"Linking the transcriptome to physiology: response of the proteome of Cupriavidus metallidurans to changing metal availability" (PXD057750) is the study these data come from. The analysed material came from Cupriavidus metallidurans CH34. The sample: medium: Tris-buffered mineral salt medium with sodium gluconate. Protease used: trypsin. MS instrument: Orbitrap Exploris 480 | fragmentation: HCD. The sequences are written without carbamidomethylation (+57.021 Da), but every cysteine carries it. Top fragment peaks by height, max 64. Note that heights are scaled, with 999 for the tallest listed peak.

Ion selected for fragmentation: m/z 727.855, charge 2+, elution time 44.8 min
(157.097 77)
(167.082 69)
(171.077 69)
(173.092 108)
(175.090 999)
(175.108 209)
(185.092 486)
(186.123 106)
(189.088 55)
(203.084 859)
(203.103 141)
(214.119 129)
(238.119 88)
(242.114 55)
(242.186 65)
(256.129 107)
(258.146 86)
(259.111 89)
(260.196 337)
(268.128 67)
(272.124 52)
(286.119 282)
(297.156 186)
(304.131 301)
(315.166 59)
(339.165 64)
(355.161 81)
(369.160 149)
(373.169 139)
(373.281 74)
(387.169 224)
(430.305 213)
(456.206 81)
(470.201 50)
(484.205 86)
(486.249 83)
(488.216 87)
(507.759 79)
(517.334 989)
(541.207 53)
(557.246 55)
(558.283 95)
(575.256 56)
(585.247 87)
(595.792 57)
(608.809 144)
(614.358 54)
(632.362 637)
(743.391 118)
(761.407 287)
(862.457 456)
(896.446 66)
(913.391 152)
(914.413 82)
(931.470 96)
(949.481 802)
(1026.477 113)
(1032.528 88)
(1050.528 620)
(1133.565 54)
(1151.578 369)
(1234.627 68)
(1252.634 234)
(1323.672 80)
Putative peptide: MATTTSTEN(+0.98)SGLLK, probability 99%
Modified residues: deamidation on N9 | Molecular formula: C59H103N15O25S | Calculated mass: 1453.6970 Da | Protein: ABC-type tungstate transport system, permease component (Rmet_0895, Q1LPZ5) | Protein positions: 42-55 | Organism: Cupriavidus metallidurans | Observed mass: 1453.695 Da | Residues the ladder does not order: L13-K14
Peak annotations: y2 (260.196); y3 (373.281); y4 (430.305); y5 (517.334); y6 (632.362); y7 (761.407); y8 (862.457); y9 (949.481); y10 (1050.528); y11 (1151.578); y12 (1252.634); y13 (1323.672); b2 (203.084); b3 (304.131); y2-H2O (242.186); y6-H2O (614.358); y7-H2O (743.391); y9-H2O (931.470); y10-H2O (1032.528); y11-H2O (1133.565); y12-H2O (1234.627); b3-H2O (286.119); b4-H2O (387.169); b5-H2O (488.216); b6-H2O (575.256); a2 (175.090); TS-H2O internal (171.077); AT internal (173.092); TT-CO internal (175.108); TT-H2O internal (185.092); TS internal (189.088); TT internal (203.103); SGL internal (258.146); N(+0.98)SGL internal (373.169)